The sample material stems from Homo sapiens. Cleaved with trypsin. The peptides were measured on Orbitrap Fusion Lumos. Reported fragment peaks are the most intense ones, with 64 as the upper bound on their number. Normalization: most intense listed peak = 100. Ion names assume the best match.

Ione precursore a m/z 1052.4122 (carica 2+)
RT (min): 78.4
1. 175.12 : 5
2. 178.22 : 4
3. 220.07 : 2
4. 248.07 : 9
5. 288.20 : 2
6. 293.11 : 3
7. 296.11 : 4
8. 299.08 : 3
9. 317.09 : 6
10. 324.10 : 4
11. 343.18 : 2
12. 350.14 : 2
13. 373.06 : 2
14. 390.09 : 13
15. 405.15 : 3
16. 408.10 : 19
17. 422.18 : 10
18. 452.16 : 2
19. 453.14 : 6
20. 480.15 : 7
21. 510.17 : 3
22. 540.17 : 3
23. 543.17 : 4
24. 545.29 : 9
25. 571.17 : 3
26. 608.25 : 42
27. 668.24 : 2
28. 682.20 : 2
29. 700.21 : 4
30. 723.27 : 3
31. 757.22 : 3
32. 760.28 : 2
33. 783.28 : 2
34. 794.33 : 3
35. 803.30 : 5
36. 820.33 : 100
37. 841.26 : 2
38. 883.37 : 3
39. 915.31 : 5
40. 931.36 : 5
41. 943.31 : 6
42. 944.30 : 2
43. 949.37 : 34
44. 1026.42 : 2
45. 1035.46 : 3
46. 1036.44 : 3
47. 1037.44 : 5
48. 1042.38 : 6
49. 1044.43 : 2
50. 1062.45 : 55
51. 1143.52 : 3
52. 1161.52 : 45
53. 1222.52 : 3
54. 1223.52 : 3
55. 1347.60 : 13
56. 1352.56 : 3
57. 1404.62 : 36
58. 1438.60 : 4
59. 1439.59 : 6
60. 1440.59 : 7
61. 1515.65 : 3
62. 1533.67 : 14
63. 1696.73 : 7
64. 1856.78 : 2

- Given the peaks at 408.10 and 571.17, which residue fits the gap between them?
  The residue matching the gap of 163.07 is tyrosine (Y), residue mass 163.06.

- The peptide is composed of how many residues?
  Residues: 17.

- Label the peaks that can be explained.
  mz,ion
175.12,y1
220.07,a2
248.07,b2
293.11,int(YE)
296.11,int(C[Carbamidomethyl]Y-CO)
324.10,int(C[Carbamidomethyl]Y)
343.18,int(GWV)
350.14,int(YEG)
390.09,b3-H2O
405.15,y3-NH3
408.10,b3
422.18,y3
453.14,int(C[Carbamidomethyl]YE)
510.17,int(C[Carbamidomethyl]YEG)
540.17,int(SC[Carbamidomethyl]YE)
543.17,a4
571.17,b4
608.25,y5
682.20,b5-H2O
700.21,b5
723.27,y6
757.22,b6
803.30,y7-NH3
820.33,y7
915.31,a7
931.36,y8-H2O
943.31,b7
949.37,y8
1042.38,b8
1062.45,y9
1143.52,y10-H2O
1161.52,y10
1347.60,y11
1404.62,y12
1515.65,y13-H2O
1533.67,y13
1696.73,y14

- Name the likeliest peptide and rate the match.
  C[Carbamidomethyl]SC[Carbamidomethyl]YEGWVLEPDGESC[Carbamidomethyl]R
Posterior probability: 99%

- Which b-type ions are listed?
  b2, b3, b4, b5, b6, b7 and b8.

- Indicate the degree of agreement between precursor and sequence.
  Expected m/z 1052.4139; deviation -1.6 ppm.

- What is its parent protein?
  Prolow-density lipoprotein receptor-related protein 1 (LRP1, Q07954), residues 1246 to 1262.